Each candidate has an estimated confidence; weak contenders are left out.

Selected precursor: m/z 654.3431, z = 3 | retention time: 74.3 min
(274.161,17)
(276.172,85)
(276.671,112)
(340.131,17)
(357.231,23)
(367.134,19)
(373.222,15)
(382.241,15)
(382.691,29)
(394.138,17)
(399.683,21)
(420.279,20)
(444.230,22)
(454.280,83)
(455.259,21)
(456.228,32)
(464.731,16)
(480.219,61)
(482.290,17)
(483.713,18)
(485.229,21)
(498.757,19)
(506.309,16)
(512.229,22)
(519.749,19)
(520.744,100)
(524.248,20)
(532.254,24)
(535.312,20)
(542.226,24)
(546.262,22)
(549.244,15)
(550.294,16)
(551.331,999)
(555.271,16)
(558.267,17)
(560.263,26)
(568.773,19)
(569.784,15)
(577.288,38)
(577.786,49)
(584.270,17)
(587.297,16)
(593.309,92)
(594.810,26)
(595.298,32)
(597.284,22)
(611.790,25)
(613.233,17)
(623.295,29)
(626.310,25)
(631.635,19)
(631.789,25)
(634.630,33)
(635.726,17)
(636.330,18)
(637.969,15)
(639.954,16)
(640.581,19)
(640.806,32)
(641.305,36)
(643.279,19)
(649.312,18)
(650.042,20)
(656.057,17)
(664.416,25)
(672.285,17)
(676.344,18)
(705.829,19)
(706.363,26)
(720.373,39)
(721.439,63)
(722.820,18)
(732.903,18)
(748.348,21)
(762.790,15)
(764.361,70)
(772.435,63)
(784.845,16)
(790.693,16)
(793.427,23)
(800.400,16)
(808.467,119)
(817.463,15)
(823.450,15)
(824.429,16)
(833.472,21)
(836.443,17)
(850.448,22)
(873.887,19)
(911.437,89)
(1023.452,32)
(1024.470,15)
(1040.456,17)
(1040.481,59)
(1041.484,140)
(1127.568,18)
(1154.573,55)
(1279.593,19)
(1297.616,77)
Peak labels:
| m/z | ion |
|---|---|
| 276.172 | y5^2+ |
| 357.231 | y3 |
| 367.134 | b3 |
| 382.691 | b7^2+ |
| 454.280 | y4 |
| 456.228 | b8^2+ |
| 480.219 | b4 |
| 512.229 | b9-NH3^2+ |
| 520.744 | b9^2+ |
| 551.331 | y5 |
| 568.773 | b10-NH3^2+ |
| 577.288 | b10^2+ |
| 577.786 | b10^2+ 13C |
| 593.309 | b5 |
| 611.790 | b11-H2O^2+ |
| 640.806 | b12-NH3^2+ |
| 641.305 | b12-NH3^2+ 13C |
| 649.312 | b12^2+ |
| 664.416 | y6 |
| 676.344 | y13-NH3^2+ |
| 721.439 | y7 |
| 732.903 | y14-NH3^2+ |
| 764.361 | b7 |
| 808.467 | y8 |
| 911.437 | b8 |
| 1023.452 | b9-NH3 |
| 1040.481 | b9 |
| 1279.593 | b12-H2O |
| 1297.616 | b12 |
Call: DNHLLGNFELSGIPPAPR(+14.02) (highly likely, 85%) / other (less likely, 15%)
Modified residues: methylation on R18; Elemental formula: C88H137N25O26; Explained intensity: 58%; Cleavages seen: 12 of 17; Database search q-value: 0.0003; Order not shown by the fragments: D1-H3, G6-N7, A16-R18

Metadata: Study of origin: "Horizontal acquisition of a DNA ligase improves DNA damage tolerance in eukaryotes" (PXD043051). Biological source: Adineta vaga. Sample details: material: whole animal soluble protein extract. The peptides come from proteins digested with trypsin. Acquisition was done on timsTOF Pro.